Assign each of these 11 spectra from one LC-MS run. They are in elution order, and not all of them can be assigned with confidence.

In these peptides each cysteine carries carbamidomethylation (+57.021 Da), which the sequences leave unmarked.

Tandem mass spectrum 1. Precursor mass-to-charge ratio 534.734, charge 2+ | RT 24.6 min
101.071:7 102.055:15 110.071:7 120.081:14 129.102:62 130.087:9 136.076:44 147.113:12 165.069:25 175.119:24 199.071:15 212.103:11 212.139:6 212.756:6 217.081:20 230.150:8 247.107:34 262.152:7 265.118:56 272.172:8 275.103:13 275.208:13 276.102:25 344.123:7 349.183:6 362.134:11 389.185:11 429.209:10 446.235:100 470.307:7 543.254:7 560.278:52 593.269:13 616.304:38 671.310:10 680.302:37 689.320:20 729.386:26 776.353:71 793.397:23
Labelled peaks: 102.055 a1, 136.076 immonium Y, 175.119 y1, 199.071 internal SE-H2O, 212.103 internal NP, 217.081 internal SE, 262.152 y2, 265.118 a2, 275.103 b2-H2O, 349.183 y3, 362.134 b3-H2O, 429.209 y4-NH3, 446.235 y4, 543.254 y5-NH3, 560.278 y5, 671.310 y6-H2O, 689.320 y6, 776.353 y7
Assignment: EYSENPSSR, near certain
Chemical formula: C43H65N13O19
Calculated mass: 1067.4520 Da
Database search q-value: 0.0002
From protein: E3 ubiquitin-protein ligase RNFT1 (Rnft1, Q9DCN7)

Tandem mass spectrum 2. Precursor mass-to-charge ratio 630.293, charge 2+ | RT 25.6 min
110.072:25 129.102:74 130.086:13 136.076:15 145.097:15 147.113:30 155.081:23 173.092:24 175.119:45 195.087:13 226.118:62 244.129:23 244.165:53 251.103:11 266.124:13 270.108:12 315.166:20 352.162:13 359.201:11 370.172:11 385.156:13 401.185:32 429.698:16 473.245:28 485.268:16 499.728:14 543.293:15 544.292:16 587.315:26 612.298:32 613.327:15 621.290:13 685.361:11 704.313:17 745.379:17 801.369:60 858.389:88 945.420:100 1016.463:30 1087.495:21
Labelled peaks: 145.097 a2, 155.081 b2-H2O, 173.092 b2, 175.119 y1, 226.118 b3-H2O, 244.129 b3, 315.166 b4, 359.201 y3, 401.185 y8 2+, 429.698 y9 2+, 473.245 y5, 499.728 y11-H2O 2+, 621.290 precursor-H2O 2+, 704.313 y7, 801.369 y8, 858.389 y9, 945.420 y10, 1016.463 y11, 1087.495 y12
Assignment: ATAASGPCAGGSPR, near certain
Chemical formula: C49H82N18O19S
Calculated mass: 1258.5724 Da
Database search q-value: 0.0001
From protein: Nucleoporin NDC1 (Ndc1, Q8VCB1)

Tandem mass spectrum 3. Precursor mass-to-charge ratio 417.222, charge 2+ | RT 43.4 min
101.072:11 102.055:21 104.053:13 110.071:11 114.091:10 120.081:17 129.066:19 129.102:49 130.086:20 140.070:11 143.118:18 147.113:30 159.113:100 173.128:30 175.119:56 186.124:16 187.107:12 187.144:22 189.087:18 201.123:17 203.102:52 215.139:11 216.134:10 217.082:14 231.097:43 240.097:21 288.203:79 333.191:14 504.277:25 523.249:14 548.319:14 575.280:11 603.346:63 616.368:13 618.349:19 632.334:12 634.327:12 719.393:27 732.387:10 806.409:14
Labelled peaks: 102.055 immonium E, 175.119 y1, 203.102 a2, 231.097 b2, 288.203 y2, 504.277 y4, 603.346 y5, 732.387 y6
Assignment: TEVTDLR, near certain
Chemical formula: C34H60N10O14
Calculated mass: 832.4290 Da
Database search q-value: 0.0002
From protein: Keratin, type I cytoskeletal 19 (Krt19, P19001)

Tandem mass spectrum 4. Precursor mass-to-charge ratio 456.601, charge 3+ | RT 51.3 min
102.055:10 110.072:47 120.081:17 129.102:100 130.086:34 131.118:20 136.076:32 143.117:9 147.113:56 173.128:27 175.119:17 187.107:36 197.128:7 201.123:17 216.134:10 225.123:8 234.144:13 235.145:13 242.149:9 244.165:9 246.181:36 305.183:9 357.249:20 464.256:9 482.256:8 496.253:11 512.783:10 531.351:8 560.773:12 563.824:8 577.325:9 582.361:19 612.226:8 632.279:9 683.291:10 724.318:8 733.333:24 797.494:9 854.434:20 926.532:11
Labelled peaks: 102.055 immonium E, 129.102 y1-H2O, 130.086 y1-NH3, 147.113 y1, 225.123 b2-NH3, 242.149 b2, 357.249 y3, 563.824 y10 2+, 582.361 y5, 797.494 y7, 926.532 y8
Assignment: LQSLESKPQPLK, near certain
Chemical formula: C61H106N16O19
Calculated mass: 1366.7820 Da
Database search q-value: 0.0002
From protein: Acyl-Coenzyme A binding domain containing 4 (Acbd4, Q80X94)

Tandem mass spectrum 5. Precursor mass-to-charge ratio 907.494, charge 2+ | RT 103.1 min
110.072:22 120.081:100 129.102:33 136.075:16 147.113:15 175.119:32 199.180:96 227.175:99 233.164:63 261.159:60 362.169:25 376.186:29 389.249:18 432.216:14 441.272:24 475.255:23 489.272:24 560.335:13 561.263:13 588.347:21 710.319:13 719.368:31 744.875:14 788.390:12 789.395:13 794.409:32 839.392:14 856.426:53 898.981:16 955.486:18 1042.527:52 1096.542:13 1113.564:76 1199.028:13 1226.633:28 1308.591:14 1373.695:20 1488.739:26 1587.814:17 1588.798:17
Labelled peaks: 110.072 immonium H, 120.081 immonium F, 129.102 y1-H2O, 147.113 y1, 199.180 a2, 227.175 b2, 233.164 internal FL-CO, 261.159 internal FL, 362.169 internal VDF, 376.186 internal DFL, 389.249 y3, 441.272 b4, 475.255 internal IVDF, 719.368 y6, 744.875 y13 2+, 794.409 y14 2+, 839.392 y7-NH3, 856.426 y7, 898.981 precursor-NH3 2+, 955.486 y8, 1042.527 y9, 1096.542 y10-NH3, 1113.564 y10, 1226.633 y11, 1488.739 y13, 1587.814 y14
Assignment: LIVDFLASVHNTDNKK, near certain
Chemical formula: C81H132N22O25
Calculated mass: 1812.9734 Da
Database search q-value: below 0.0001
From protein: Monoacylglycerol lipase ABHD6 (Abhd6, Q8R2Y0)

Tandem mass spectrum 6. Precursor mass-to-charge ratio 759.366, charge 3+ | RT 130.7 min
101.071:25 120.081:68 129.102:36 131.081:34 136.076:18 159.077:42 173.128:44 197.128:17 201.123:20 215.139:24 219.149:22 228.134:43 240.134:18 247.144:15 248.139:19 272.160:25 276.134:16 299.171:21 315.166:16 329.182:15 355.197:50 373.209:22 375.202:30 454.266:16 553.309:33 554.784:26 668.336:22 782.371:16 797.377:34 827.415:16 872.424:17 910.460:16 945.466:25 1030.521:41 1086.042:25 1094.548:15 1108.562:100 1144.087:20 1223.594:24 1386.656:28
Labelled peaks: 120.081 immonium F, 129.102 y1-H2O, 136.076 immonium Y, 315.166 b3, 827.415 y7
Assignment: NSLLGLEEESETFESISTYK, toss-up
Probably co-isolated: SALTVQFVQGIFVEKYDPTIEDSYRK (4+), giving 159.077 b2, 272.160 b3, 373.209 b4, 553.309 y4, 668.336 y5, 797.377 y6, 910.460 y7, 1108.562 y9, 1223.594 y10, 1386.656 y11

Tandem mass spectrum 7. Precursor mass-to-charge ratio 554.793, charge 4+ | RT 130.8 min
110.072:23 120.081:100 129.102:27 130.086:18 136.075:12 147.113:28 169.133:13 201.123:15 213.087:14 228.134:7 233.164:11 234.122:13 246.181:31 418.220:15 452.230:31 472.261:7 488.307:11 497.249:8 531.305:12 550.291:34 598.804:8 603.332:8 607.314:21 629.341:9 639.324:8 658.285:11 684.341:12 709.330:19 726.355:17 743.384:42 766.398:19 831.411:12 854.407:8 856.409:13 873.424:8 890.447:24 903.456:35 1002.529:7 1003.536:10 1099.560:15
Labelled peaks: 110.072 immonium H, 120.081 immonium F, 129.102 y1-H2O, 130.086 y1-NH3, 136.075 immonium Y, 147.113 y1, 213.087 internal PD, 228.134 internal IN, 234.122 a2, 246.181 y2, 418.220 b3, 452.230 y7 2+, 488.307 y4, 497.249 internal PVHY, 531.305 b4, 550.291 y9 2+, 603.332 y5, 607.314 y10 2+, 726.355 b6-NH3, 743.384 b6, 766.398 y6, 856.409 b14-NH3 2+, 873.424 b7-NH3, 890.447 b7, 903.456 y7, 1002.529 y8, 1003.536 b8
Assignment: NFRLPDFINPVHYDLEVK, near certain
Chemical formula: C104H154N26O28
Calculated mass: 2215.1426 Da
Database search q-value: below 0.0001
From protein: Glutamyl aminopeptidase (Enpep, P16406)

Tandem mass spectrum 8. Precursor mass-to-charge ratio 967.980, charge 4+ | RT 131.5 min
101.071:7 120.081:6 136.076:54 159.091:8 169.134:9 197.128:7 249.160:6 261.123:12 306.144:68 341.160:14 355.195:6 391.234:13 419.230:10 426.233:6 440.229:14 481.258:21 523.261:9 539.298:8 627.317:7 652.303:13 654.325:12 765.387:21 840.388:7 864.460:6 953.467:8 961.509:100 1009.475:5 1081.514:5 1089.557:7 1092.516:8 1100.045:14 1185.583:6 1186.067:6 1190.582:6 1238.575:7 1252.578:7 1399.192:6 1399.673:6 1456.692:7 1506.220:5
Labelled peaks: 101.071 immonium Q, 120.081 immonium F, 136.076 immonium Y, 159.091 immonium W, 169.134 internal PV-CO, 197.128 internal PV, 306.144 b3, 341.160 internal PGW, 391.234 a4, 419.230 b4, 426.233 internal TQPV, 440.229 internal PGWV, 481.258 y8 2+, 523.261 y4, 539.298 internal PGWVV, 652.303 y5, 654.325 internal PGWVVD, 765.387 y6, 864.460 y7, 961.509 y8, 1089.557 y9, 1100.045 y19 2+, 1185.583 y21 2+, 1399.192 y25 2+, 1456.692 y26 2+, 1506.220 y27 2+
Assignment: AAYIPGWVVDGEIQGNPPRPEMTEATQPVLENFSR, very likely
Chemical formula: C172H262N46O54S
Calculated mass: 3867.8890 Da
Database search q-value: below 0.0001
From protein: Chloride channel accessory 4B (Clca4b, Q3UW98)

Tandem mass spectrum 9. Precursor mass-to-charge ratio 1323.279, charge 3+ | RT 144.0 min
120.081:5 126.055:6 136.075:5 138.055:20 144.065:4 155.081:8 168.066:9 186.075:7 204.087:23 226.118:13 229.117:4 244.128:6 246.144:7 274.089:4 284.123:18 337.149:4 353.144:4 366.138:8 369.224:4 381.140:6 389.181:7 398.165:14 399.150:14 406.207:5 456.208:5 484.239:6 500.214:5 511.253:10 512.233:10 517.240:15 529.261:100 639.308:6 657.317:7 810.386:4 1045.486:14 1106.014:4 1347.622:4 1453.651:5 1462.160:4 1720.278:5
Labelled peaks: 120.081 immonium F, 136.075 immonium Y, 155.081 internal PG, 226.118 b2-H2O, 229.117 y2-NH3, 244.128 b2, 246.144 y2, 284.123 b5-H2O 2+, 389.181 internal PQY, 398.165 internal PGEN, 456.208 b4, 511.253 y5-H2O, 512.233 y5-NH3, 517.240 internal PQYQ, 529.261 y5, 639.308 y6-H2O, 657.317 y6, 810.386 b13 2+, 1045.486 y9, 1106.014 b18 2+, 1453.651 b24-NH3 2+, 1462.160 b24 2+, 1720.278 b28 2+
Assignment: KDPDERPTFEYIQSFLEDYFTATEPQYQPGENL, very likely
Chemical formula: C180H255N41O61
Calculated mass: 3966.8112 Da
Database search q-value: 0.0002
From protein: Tyrosine-protein kinase Yes (Yes1, Q04736)

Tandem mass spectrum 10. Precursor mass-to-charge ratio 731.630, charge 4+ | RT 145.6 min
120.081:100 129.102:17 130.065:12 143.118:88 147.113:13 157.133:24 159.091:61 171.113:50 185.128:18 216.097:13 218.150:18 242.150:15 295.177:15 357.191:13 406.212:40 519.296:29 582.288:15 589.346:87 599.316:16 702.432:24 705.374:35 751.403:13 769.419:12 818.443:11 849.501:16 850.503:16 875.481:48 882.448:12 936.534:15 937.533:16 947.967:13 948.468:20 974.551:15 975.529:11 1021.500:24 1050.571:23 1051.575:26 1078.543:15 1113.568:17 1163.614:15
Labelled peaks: 120.081 immonium F, 129.102 y1-H2O, 143.118 a2, 147.113 y1, 157.133 internal LA-CO, 159.091 immonium W, 171.113 b2, 185.128 internal LA, 216.097 internal ASG, 218.150 y2, 242.150 b3, 357.191 internal GLW, 406.212 y4, 519.296 y5, 582.288 b7-NH3, 599.316 b7, 705.374 y6, 751.403 b9-H2O, 769.419 b9, 875.481 y8, 882.448 y15 2+, 947.967 y16 2+, 948.468 y16 2+ 13C, 974.551 y9, 1021.500 y17 2+, 1113.568 y19 2+
Assignment: GLASGNVVALFMENRNEFVGLWLGMAK, near certain
Chemical formula: C132H207N35O36S2
Calculated mass: 2922.4884 Da
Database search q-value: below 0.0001
From protein: Long-chain fatty acid transport protein 4 (Slc27a4, Q91VE0)

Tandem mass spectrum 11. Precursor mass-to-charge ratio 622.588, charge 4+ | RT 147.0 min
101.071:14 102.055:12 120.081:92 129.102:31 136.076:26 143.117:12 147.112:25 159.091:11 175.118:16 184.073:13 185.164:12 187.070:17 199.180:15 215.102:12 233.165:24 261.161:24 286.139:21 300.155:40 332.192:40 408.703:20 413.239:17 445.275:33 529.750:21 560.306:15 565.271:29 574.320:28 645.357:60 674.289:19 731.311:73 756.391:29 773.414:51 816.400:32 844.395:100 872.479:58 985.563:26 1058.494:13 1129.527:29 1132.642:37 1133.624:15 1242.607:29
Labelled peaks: 101.071 immonium Q, 102.055 immonium E, 120.081 immonium F, 129.102 y1-H2O, 147.112 y1, 187.070 internal DA, 215.102 internal VD, 233.165 internal IF-CO, 261.161 internal IF, 286.139 internal DGL, 300.155 internal DAL, 332.192 y3, 413.239 internal DALI, 445.275 y4, 529.750 b9 2+, 565.271 b10 2+, 574.320 y5, 645.357 y6, 674.289 b5, 731.311 b6, 756.391 y7-NH3, 773.414 y7, 816.400 a7, 844.395 b7, 872.479 y8, 985.563 y9, 1058.494 b9, 1129.527 b10, 1132.642 y10, 1242.607 b11
Assignment: LRECDGLVDALIFIVQAEIGQK, near certain
Chemical formula: C110H183N29O34S
Calculated mass: 2486.3203 Da
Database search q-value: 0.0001

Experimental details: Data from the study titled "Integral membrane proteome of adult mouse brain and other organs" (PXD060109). Sample origin: Mus musculus. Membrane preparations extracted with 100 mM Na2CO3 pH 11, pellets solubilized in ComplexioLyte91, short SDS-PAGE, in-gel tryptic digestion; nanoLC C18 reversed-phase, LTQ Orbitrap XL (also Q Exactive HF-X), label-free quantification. Recorded for this sample: genotype: wild type; material: intestine; extract: integral membrane fraction (carbonate-extracted); time: adult. Cleavage enzyme: trypsin.